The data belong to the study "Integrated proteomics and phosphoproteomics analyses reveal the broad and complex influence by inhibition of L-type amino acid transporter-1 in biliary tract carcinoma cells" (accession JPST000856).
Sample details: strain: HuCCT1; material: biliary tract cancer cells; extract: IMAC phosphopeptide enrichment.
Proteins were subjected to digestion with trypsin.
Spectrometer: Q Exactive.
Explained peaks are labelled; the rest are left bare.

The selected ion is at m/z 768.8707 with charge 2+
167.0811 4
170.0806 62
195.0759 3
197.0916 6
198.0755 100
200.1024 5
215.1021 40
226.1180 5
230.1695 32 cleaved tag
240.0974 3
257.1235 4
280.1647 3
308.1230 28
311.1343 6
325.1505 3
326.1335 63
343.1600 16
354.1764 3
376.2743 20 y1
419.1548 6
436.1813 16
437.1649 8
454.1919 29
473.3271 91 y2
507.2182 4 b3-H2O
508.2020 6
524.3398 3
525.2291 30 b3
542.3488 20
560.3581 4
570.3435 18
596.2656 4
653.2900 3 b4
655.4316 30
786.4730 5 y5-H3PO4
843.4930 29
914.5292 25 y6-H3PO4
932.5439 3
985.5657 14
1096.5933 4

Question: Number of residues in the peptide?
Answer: Peptide length = 9 residues.

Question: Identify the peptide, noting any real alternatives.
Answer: (+229.16)-AGS(+79.97)QS(+79.97)FPPK(+229.16)
Est. probability: 0.90

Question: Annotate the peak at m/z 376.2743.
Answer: The peak at m/z 376.2743 is assigned to y1, which represents the last residue (K), charge 1+.